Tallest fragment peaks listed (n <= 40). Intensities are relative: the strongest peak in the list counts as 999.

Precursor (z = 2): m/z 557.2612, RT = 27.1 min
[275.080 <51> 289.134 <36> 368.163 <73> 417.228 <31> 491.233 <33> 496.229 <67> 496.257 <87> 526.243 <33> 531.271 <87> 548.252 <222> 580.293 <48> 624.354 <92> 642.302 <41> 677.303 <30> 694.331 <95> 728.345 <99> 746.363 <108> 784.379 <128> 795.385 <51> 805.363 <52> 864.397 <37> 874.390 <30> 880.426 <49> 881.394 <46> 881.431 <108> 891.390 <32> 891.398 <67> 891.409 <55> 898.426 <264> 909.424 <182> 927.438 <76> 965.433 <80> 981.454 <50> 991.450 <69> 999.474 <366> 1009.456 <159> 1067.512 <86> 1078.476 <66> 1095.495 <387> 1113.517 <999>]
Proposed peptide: NTNC[Carbamidomethyl]KKYW
Estimated confidence: 99%
Modifications: carbamidomethylation on C4; Formula: C49H72N14O14S; Error: +0.5 ppm; Explained intensity: 66%; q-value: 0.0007; Protein match: Chymotrypsinogen A (P00766); Protein positions: 165-172; Taxon: Bos taurus; Specificity: one end was not made by the enzyme; Stretches of unproven order: none
Annotation: 1113.517 is parent | 999.474 is y7 | 898.426 is y6 | 548.252 is parent-H2O++ | 909.424 is b7 | 784.379 is y5 | 746.363 is b6 | 881.431 is a7 | 728.345 is b6-H2O | 624.354 is y4 | 496.257 is y3 | 531.271 is int. NC[Carbamidomethyl]KK | 368.163 is y2 | 891.409 is b7-H2O | 981.454 is y7-H2O | 580.293 is int. C[Carbamidomethyl]KKY | 881.394 is y6-NH3 | 491.233 is y7-H2O++ | 417.228 is int. C[Carbamidomethyl]KK

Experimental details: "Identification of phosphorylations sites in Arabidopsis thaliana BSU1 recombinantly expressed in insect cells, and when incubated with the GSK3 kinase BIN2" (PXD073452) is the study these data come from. The sample originates from Arabidopsis thaliana. Proteins were cut into peptides with chymotrypsin.